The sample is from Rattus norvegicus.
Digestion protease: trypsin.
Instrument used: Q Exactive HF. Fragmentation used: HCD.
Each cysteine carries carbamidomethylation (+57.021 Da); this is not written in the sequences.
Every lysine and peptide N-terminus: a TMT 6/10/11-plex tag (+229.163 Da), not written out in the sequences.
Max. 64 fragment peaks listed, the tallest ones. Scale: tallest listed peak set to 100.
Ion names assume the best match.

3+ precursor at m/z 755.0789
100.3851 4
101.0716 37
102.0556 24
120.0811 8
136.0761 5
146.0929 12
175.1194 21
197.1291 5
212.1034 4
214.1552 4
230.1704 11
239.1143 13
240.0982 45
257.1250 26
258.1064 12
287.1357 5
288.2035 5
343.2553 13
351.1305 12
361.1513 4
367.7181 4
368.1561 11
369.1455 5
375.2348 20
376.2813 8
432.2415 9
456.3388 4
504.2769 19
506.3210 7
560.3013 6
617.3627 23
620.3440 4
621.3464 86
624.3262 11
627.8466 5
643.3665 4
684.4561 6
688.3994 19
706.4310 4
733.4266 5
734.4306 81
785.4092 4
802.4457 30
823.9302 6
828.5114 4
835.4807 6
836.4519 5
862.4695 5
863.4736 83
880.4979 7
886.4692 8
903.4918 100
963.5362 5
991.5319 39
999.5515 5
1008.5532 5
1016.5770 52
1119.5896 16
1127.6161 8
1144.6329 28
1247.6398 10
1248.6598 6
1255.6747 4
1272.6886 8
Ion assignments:
imm. Q 101.0716
imm. E 102.0556
imm. Y 136.0761
y1 175.1194
cleaved tag 230.1704
int QQ 257.1250
int TNA 287.1357
y2 288.2035
b1 343.2553
y3 375.2348
y4 504.2769
b2 506.3210
y5 617.3627
b3 621.3464
y11-H2O^2 627.8466
y6 688.3994
a4 706.4310
b4 734.4306
y7-NH3 785.4092
y7 802.4457
a5 835.4807
b5 863.4736
y8-NH3 886.4692
y8 903.4918
a6 963.5362
b6 991.5319
y9-NH3 999.5515
y9 1016.5770
b7 1119.5896
y10-NH3 1127.6161
y10 1144.6329
b8 1247.6398
y11-NH3 1255.6747
y11 1272.6886
Likeliest peptide: LYDIEQQQITNALESIR
Probability correct: 0.99
PTMs: only the fixed ones
Elemental formula: C96[13C]4H164N25[15N]O33
Calculated monoisotopic mass: 2262.2059 Da
Precursor mass error: +4.0 ppm
Matched intensity: 77%
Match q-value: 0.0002
Species: Rattus norvegicus
Precursor neutral mass: 2262.215 Da
Stretches of unproven order: none